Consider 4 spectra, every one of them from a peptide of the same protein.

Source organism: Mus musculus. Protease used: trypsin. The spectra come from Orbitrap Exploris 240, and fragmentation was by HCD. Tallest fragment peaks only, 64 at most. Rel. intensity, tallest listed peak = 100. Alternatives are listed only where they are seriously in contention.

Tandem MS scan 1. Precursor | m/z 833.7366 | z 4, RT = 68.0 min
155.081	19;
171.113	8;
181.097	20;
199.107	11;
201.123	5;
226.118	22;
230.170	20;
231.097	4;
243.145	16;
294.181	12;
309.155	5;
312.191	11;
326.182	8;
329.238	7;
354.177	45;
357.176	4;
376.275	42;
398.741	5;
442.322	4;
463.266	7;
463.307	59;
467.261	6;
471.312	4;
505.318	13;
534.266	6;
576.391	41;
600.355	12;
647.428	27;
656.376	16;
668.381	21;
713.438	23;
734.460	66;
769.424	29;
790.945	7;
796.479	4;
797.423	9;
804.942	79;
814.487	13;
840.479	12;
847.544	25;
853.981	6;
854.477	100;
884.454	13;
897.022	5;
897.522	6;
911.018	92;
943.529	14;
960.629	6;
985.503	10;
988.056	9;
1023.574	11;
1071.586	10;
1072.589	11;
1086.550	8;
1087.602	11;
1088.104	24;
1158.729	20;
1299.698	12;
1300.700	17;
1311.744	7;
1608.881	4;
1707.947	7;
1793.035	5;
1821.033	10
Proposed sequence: [TMT6plex]-VLVQVREEEPEAVLPGAQPTLISAISK[TMT6plex]
Confidence: 99%
Next best: -
Identified fragments: 155.081 [internal PG], 171.113 [internal AV], 181.097 [internal PT-H2O], 199.107 [internal PT], 201.123 [internal IS], 226.118 [internal QP], 230.170 [cleaved tag], 294.181 [internal PTL-H2O], 312.191 [internal PTL], 329.238 [b1], 354.177 [internal PGAQ], 376.275 [y1], 442.322 [b2], 463.307 [y2], 576.391 [y3], 647.428 [y4], 656.376 [b9^2], 734.460 [y5], 769.424 [b11^2], 804.942 [b12^2], 847.544 [y6], 854.477 [b13^2], 911.018 [b14^2], 960.629 [y7], 988.056 [b16^2], 1023.574 [b17^2], 1087.602 [b18^2], 1088.104 [b18^2 M+1], 1158.729 [y9], 1311.744 [b9], 1608.881 [b12], 1707.947 [b13], 1793.035 [a14], 1821.033 [b14]
Further peaks fit a co-eluting peptide: [TMT6plex]-IQEITEQLDITTSEYEK[TMT6plex]/3 at m/z 833.45, with 471.312 [b2], 505.318 [y2], 600.355 [b3], 668.381 [y3], 713.438 [b4], 797.423 [y4], 814.487 [b5], 884.454 [y5], 943.529 [b6], 985.503 [y6], 1071.586 [b7], 1086.550 [y7], 1299.698 [b9]

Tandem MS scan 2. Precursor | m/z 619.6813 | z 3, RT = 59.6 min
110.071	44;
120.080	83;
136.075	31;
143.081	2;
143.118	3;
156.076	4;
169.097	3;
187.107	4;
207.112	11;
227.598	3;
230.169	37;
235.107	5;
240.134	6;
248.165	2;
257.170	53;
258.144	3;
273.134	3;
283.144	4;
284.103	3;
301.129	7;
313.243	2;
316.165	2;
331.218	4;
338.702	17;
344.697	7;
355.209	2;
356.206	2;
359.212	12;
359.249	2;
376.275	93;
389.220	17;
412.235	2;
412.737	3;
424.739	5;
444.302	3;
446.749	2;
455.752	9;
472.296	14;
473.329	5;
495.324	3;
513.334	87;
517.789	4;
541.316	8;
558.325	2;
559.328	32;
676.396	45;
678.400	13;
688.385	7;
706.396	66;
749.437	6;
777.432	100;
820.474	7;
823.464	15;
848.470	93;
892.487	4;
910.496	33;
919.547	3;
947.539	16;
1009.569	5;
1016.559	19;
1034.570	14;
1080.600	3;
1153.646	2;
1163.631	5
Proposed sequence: [TMT6plex]-ELSFAAVSFYHK[TMT6plex]
Confidence: 99%
Next best: -
Identified fragments: 110.071 [imm. H], 120.080 [imm. F], 136.075 [imm. Y], 143.081 [internal AA], 169.097 [internal VS-H2O], 187.107 [internal VS], 207.112 [internal SF-CO], 230.169 [cleaved tag], 235.107 [internal SF], 240.134 [internal AVS-H2O], 257.170 [y2^2], 258.144 [internal AVS], 273.134 [internal YH-CO], 301.129 [internal YH], 331.218 [a1], 338.702 [y3^2], 359.212 [b1], 359.249 [y1-NH3], 376.275 [y1], 389.220 [internal FAAV], 412.235 [y4^2], 444.302 [a2], 446.749 [y5-H2O^2], 455.752 [y5^2], 472.296 [b2], 495.324 [y2-H2O], 513.334 [y2], 541.316 [b3-H2O], 559.328 [b3], 676.396 [y3], 678.400 [a4], 688.385 [b4-H2O], 706.396 [b4], 749.437 [a5], 777.432 [b5], 820.474 [a6], 823.464 [y4], 848.470 [b6], 892.487 [y5-H2O], 910.496 [y5], 919.547 [a7], 947.539 [b7], 1009.569 [y6], 1016.559 [b8-H2O], 1034.570 [b8], 1080.600 [y7], 1163.631 [b9-H2O]

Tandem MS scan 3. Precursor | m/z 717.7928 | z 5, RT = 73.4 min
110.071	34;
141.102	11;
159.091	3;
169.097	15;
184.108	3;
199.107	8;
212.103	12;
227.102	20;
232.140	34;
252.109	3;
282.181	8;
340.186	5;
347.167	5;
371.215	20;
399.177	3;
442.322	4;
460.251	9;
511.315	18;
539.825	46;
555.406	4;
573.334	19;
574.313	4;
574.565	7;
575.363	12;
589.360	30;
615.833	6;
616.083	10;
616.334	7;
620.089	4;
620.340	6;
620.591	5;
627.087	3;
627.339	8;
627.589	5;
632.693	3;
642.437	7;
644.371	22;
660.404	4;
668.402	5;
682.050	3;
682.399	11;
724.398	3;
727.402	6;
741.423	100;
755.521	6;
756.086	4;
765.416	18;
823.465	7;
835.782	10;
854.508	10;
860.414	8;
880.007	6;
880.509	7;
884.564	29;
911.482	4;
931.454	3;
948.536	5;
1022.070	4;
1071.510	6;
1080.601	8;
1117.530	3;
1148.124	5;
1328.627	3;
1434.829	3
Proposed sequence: [TMT6plex]-VLLSLEHGVWAPNLHFHNPNPEIPALLDGR
Confidence: 99%
Next best: -
Identified fragments: 110.071 [imm. H], 141.102 [internal AP-CO], 159.091 [imm. W], 169.097 [internal AP], 184.108 [internal PN-CO], 199.107 [internal PE-CO], 212.103 [internal PN], 227.102 [internal PE], 232.140 [y2], 252.109 [internal HN], 282.181 [internal IPA], 340.186 [internal PEI], 347.167 [y3], 371.215 [y7^2], 399.177 [internal FHN], 442.322 [b2], 460.251 [y4], 511.315 [b7^2], 539.825 [b8^2], 555.406 [b3], 573.334 [y5], 589.360 [b9^2], 627.339 [y6-NH3], 632.693 [b15^3], 642.437 [b4], 644.371 [y6], 682.399 [b10^2], 724.398 [y7-NH3], 727.402 [b17^3], 741.423 [y7], 755.521 [b5], 765.416 [b18^3], 823.465 [b13^2], 835.782 [b20^3], 854.508 [y8], 880.007 [b14^2], 880.509 [b14^2 M+1], 884.564 [b6], 948.536 [b15^2], 1022.070 [b16^2], 1080.601 [y10], 1434.829 [b11]

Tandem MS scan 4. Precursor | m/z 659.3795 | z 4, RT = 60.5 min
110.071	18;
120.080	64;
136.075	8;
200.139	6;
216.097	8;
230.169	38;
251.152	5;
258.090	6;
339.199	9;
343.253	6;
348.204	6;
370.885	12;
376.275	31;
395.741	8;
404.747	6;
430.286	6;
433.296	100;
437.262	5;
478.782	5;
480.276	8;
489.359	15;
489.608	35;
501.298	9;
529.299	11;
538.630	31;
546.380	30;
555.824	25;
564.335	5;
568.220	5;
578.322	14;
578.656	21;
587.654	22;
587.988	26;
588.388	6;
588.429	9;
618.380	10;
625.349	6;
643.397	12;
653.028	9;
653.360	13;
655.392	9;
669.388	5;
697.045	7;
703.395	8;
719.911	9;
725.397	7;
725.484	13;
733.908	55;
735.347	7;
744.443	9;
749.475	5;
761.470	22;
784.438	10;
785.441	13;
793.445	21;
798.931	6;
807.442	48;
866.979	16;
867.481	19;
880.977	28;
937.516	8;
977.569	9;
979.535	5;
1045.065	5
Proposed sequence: [TMT6plex]-RDHK[TMT6plex]DNLEFFLTNLGK[TMT6plex]
Confidence: 99%
Next best: -
Identified fragments: 110.071 [imm. H], 120.080 [imm. F], 216.097 [internal TN], 230.169 [cleaved tag], 251.152 [b2^2], 370.885 [b5^3], 376.275 [y1], 433.296 [y2], 489.608 [b8^3], 501.298 [b2], 538.630 [b9^3], 546.380 [y3], 555.824 [b5^2], 587.654 [b10^3], 587.988 [b10^3 M+1], 625.349 [b11^3], 643.397 [y4-NH3], 669.388 [b7^2], 697.045 [b13^3], 725.397 [b8-NH3^2], 733.908 [b8^2], 744.443 [y5-NH3], 761.470 [y5], 798.931 [b9-NH3^2], 807.442 [b9^2], 880.977 [b10^2], 937.516 [b11^2], 979.535 [b12-NH3^2], 1045.065 [b13^2]

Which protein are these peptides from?
Fatty acid synthase (Fasn, P19096).